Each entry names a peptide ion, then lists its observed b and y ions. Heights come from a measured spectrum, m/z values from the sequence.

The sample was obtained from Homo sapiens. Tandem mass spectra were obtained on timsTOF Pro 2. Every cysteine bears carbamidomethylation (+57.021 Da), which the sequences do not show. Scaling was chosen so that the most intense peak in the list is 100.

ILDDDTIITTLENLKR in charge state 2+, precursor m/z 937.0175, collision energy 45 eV
227.175	31	b2
303.214	40	y2
342.202	43	b3
416.298	68	y3
457.229	38	b4
530.341	79	y4
572.256	49	b5
659.383	37	y5
673.304	65	b6
772.468	75	y6
786.388	17	b7
873.515	50	y7
899.472	7	b8
974.563	100	y8
1087.647	88	y9
1200.731	74	y10
1301.779	27	y11
1416.806	8	y12
1457.737	21	b13
1531.833	24	y13
1646.859	36	y14

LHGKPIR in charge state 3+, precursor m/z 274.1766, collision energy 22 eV
251.150	100	b2
288.203	78	y2
385.256	52	y3
513.351	17	y4
570.372	92	y5

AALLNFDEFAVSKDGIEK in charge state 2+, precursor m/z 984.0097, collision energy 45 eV
256.166	86	b3
369.250	100	b4
446.261	14	y4
483.293	86	b5
561.288	25	y5
630.361	49	b6
745.388	66	b7
776.415	14	y7
875.483	13	y8
946.520	74	y9
1092.536	47	b10
1093.589	13	y10
1222.631	20	y11
1337.658	28	y12
1484.727	26	y13
1598.770	54	y14

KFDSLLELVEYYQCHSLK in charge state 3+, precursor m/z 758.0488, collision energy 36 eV
391.198	82	b3
417.224	100	b7 2+
468.224	63	y7 2+
591.314	17	b5
663.811	48	y10 2+
720.353	66	y11 2+
833.440	55	b7
935.440	35	y7
946.524	43	b8
1098.504	42	y8
1174.635	18	b10
1227.546	32	y9
1326.615	86	y10

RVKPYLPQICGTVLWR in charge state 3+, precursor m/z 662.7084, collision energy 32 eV
446.229	32	y7 2+
474.282	29	y3
502.771	71	y8 2+
548.337	45	b9 2+
566.800	54	y9 2+
573.351	58	y4
615.327	39	y10 2+
628.353	63	b10 2+
644.388	22	b5
674.398	29	y5
707.387	68	b12 2+
731.420	100	y6
757.472	87	b6
891.451	35	y7
982.583	20	b8
1004.535	79	y8
1095.667	11	b9
1132.593	11	y9
1229.646	40	y10

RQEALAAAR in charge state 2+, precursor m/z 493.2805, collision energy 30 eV
317.193	84	y3
388.230	55	y4
414.210	27	b3
485.247	30	b4
501.314	26	y5
572.352	82	y6
598.331	100	b5
669.368	30	b6
701.394	24	y7
740.405	13	b7
811.442	90	b8
829.453	13	y8

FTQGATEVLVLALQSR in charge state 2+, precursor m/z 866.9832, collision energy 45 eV
262.151	30	y2
377.182	35	b3
390.210	29	y3
434.203	59	b4
503.294	96	y4
505.241	44	b5
574.331	64	y5
606.288	12	b6
687.415	73	y6
735.331	42	b7
786.483	100	y7
834.399	30	b8
899.567	40	y8
947.483	6	b9
998.636	60	y9
1046.552	19	b10
1127.678	24	y10
1159.636	24	b11
1228.726	64	y11
1299.763	9	y12
1356.785	14	y13
1484.843	7	y14

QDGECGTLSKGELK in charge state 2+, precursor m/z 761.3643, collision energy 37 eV
244.093	55	b2
430.157	64	b4
446.261	45	y4
590.188	85	b5
661.388	94	y6
748.257	60	b7
875.520	100	y8
932.541	60	y9
1092.572	21	y10
1278.636	21	y12

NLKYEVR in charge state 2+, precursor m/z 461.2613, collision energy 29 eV
274.187	26	y2
403.230	8	y3
519.293	18	b4
566.293	100	y4
694.388	57	y5
807.472	15	y6

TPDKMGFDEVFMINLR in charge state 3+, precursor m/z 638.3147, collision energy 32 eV
288.203	29	y2
315.649	32	b6 2+
397.223	14	y6 2+
402.246	30	y3
446.697	27	b8 2+
511.218	63	b9 2+
515.330	88	y4
573.270	12	b5
630.292	26	b6
646.370	100	y5
699.807	29	b12 2+
756.349	69	b13 2+
777.360	20	b7
793.439	27	y6
892.387	100	b8
892.507	17	y7
1021.430	68	b9
1021.550	49	y8
1120.498	15	b10
1267.566	24	b11
1471.707	65	y12

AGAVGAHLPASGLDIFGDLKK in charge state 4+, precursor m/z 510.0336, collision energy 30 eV
388.292	100	y3
423.235	50	b10 2+
495.262	21	b12 2+
560.340	11	y5
564.289	41	b7
677.373	10	b8
707.409	12	y6
820.493	22	y7
935.520	30	y8

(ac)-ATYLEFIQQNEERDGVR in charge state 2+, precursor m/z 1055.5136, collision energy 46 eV
331.209	100	y3
491.250	11	b4
602.337	47	y5
620.293	24	b5
880.445	23	b7

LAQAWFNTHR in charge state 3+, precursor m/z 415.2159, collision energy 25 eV
312.178	17	y2
413.226	34	y3
430.712	47	y6 2+
527.268	51	y4
674.337	100	y5
717.372	6	b6
860.416	30	y6
931.453	16	y7